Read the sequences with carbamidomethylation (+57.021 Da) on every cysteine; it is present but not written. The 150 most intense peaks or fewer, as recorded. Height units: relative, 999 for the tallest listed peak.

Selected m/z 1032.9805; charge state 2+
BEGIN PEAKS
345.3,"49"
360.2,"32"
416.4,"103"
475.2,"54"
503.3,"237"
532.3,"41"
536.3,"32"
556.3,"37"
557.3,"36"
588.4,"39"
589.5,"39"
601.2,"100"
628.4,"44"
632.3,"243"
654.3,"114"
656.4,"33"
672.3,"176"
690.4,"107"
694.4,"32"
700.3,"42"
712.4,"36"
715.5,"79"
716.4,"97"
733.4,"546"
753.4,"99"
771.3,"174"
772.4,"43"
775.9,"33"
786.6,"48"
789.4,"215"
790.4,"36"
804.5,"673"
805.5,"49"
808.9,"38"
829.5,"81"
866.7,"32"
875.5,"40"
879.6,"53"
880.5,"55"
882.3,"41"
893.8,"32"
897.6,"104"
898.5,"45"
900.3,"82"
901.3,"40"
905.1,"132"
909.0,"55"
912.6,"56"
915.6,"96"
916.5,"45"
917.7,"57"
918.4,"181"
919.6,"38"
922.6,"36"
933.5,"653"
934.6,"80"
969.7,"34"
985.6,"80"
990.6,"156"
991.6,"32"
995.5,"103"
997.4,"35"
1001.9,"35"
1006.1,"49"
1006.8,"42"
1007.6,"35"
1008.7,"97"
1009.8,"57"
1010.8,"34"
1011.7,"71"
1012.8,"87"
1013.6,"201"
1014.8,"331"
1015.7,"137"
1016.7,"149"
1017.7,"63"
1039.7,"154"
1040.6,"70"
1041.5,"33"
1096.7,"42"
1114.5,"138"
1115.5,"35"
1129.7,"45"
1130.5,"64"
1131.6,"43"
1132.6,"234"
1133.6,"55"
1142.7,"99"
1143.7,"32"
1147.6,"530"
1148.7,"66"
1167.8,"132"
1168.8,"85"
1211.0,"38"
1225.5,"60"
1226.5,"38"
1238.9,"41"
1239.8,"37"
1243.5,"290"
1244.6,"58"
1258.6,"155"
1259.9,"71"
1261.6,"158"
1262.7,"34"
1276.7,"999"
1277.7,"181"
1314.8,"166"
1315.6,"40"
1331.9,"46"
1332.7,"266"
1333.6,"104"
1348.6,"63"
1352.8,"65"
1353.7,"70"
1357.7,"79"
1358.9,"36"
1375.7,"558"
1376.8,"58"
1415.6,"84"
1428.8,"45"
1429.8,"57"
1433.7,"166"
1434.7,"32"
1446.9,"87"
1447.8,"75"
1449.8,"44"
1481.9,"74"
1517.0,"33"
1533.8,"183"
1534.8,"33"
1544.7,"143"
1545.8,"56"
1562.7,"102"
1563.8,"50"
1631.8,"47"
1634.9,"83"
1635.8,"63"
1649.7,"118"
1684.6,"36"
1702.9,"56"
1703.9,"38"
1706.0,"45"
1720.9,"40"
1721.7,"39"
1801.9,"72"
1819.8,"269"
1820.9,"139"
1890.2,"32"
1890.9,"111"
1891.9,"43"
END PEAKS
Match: DDEATSAVELTEATESAVAR, 0.99
Modifications: none
From protein: Protein translocase subunit SecF (secF, P9WGN9)
Taxon: Mycobacterium tuberculosis
Observed mass: 2063.946 Da
Residues the ladder does not order: D1-E3, L10-T11
Annotated peaks: 345.3: y3; 360.2: b3; 416.4: y4; 503.3: y5; 532.3: b5; 601.2: b6-H2O; 632.3: y6; 672.3: b7-H2O; 690.4: b7; 716.4: y7-NH3; 733.4: y7; 771.3: b8-H2O; 772.4: b8-H2O 13C; 789.4: b8; 790.4: b8 13C; 804.5: y8; 805.5: y8 13C; 915.6: y9-H2O; 918.4: b9; 919.6: b9 13C; 933.5: y9; 934.6: y9 13C; 1013.6: b10-H2O; 1114.5: b11-H2O; 1115.5: b11-H2O 13C; 1129.7: y11-H2O; 1132.6: b11; 1133.6: b11 13C; 1147.6: y11; 1148.7: y11 13C; 1243.5: b12-H2O; 1244.6: b12-H2O 13C; 1258.6: y12-H2O; 1261.6: b12; 1262.7: b12 13C; 1276.7: y12; 1277.7: y12 13C; 1332.7: b13; 1333.6: b13 13C; 1357.7: y13-H2O; 1358.9: y13-H2O 13C; 1375.7: y13; 1376.8: y13 13C; 1415.6: b14-H2O; 1428.8: y14-H2O; 1429.8: y14-NH3; 1433.7: b14; 1434.7: b14 13C; 1446.9: y14; 1447.8: y14 13C; 1533.8: y15; 1544.7: b15-H2O; 1545.8: b15-H2O 13C; 1562.7: b15; 1563.8: b15 13C; 1634.9: y16; 1635.8: y16 13C; 1649.7: b16; 1720.9: b17; 1721.7: b17 13C; 1801.9: b18-H2O; 1819.8: b18; 1820.9: b18 13C; 1890.9: b19; 1891.9: b19 13C

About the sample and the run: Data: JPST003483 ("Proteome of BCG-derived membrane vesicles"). Species: Mycobacterium tuberculosis variant bovis BCG. Conditions of this sample: strain: BCG; material: membrane vesicles; extract: SDS-PAGE in-gel tryptic digest. The enzyme used for digestion was trypsin. Data were collected on LTQ Orbitrap Velos Pro. Expect fragment mass errors of up to 0.5 m/z.